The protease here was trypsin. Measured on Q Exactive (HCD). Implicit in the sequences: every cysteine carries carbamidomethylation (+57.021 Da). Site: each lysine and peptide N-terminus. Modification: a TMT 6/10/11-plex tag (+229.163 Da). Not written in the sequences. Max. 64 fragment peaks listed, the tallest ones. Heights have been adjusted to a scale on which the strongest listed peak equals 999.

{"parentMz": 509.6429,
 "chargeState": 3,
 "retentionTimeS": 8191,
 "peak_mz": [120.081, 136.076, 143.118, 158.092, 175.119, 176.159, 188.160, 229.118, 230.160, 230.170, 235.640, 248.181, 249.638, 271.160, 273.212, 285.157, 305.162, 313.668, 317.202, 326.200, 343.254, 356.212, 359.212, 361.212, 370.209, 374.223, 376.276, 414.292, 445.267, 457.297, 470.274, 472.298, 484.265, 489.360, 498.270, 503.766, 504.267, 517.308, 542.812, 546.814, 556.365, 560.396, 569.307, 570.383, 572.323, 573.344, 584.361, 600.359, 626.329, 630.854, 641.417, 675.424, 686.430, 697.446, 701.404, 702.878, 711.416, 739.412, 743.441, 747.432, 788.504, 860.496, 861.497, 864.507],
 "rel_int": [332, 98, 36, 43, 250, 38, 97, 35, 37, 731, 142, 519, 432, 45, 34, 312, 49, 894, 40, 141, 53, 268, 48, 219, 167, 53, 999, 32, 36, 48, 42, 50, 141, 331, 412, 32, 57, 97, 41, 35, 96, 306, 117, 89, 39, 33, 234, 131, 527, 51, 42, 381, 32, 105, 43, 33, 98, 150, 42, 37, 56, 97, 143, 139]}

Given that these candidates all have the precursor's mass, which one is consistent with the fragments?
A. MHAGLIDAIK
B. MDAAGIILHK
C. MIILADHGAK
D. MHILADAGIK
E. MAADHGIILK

Option A.

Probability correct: 99%
Identified fragments:
- 376.276: y1
- 313.668: b4++
- 230.170: cleaved tag
- 626.329: b4
- 249.638: b2++
- 498.270: b2
- 675.424: y4
- 489.360: y2
- 285.157: b3++
- 560.396: y3
- 361.212: b1
- 370.209: b5++
- 739.412: b5
- 484.265: b7++
- 569.307: b3
- 711.416: a5
- 788.504: y5
- 470.274: a2
- 229.118: internal ID